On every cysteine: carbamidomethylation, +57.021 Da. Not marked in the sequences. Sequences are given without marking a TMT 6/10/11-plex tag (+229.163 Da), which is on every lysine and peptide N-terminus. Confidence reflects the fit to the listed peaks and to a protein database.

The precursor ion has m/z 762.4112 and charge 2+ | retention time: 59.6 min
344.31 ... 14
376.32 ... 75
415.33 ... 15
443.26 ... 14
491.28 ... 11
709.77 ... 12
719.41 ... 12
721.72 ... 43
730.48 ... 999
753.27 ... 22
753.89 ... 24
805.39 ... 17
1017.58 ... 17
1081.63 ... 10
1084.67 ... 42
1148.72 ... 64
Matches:
- NVM(+15.99)ESNIDK, 0.90
Mods: oxidation on M3; Calculated monoisotopic mass: 1522.8067 Da; Share of listed intensity explained: 15%; Bond coverage: 4 of 8; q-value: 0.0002; Measured neutral mass: 1522.808 Da; Order not fixed by the main ion series: V2-E4, S5-I7
Ions assigned:
y1+: 376.32
y2+: 491.28
b1+: 344.31
b4+: 719.41
b8+: 1148.72
a2+: 415.33
precursor-H2O++: 753.27

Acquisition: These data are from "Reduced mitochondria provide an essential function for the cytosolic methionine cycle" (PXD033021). The sample was sourced from Paratrimastix pyriformis. Sample details: material: cells; tmt channels: differential centrifugation subcellular fractions (LOPIT). Enzymatic digestion was performed using trypsin. Instrument and fragmentation method: Orbitrap Fusion, CID. Fragment masses are of low resolution, good to about 0.5 m/z.